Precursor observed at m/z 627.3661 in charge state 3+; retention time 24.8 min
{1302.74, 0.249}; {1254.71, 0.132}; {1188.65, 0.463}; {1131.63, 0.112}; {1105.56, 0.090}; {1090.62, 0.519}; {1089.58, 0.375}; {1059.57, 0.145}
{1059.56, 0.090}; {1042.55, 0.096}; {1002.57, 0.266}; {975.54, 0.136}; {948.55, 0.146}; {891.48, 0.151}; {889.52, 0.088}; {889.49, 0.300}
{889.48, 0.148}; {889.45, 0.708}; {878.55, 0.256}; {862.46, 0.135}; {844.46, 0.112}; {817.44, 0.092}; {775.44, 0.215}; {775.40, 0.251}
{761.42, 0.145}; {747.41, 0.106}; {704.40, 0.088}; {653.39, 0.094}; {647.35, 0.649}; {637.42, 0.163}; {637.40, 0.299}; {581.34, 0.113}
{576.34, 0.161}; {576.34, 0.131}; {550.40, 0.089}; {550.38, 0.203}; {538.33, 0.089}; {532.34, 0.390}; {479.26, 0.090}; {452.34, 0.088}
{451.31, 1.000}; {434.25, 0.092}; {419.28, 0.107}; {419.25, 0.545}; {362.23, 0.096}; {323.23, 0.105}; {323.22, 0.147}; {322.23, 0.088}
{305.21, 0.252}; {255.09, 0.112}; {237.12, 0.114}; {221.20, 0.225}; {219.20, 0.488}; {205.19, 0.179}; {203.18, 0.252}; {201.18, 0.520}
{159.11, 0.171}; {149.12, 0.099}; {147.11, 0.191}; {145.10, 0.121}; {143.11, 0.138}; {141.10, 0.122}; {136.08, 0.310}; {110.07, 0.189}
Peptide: (itraq8)-NLDQNIGALSVK(itraq8), secure
Mods: an iTRAQ 8-plex tag on the N-terminus and an iTRAQ 8-plex tag on K12; Calculated monoisotopic mass: 1879.0988 Da; Precursor mass error: -11.9 ppm; Order not fixed by the main ion series: A8-L9
Identified fragments: 305.21 cleaved tag, 419.25 b(1), 451.31 y(1), 532.34 b(2), 550.38 y(2), 637.42 y(3), 647.35 b(3), 775.44 b(4), 878.55 y(6), 889.48 b(5), 1002.57 b(6), 1042.55 b(7)-NH3, 1059.57 b(7)
Likely interfering peptide: (itraq8)-RDGQTLNVLVTYDANSK(itraq8) [z=4] - 576.34 b(2), 862.46 b(5), 975.54 b(6), 1089.58 b(7), 1188.65 b(8)

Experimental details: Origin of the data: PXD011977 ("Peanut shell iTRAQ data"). In terms of species, the sample is from Arachis hypogaea. The sample: run type: fraction series; material: shell; extract: high-pH reversed-phase peptide fraction; itraq channels: mixed treatment conditions. Proteins were digested with trypsin. Mass spectrometer: TripleTOF 5600.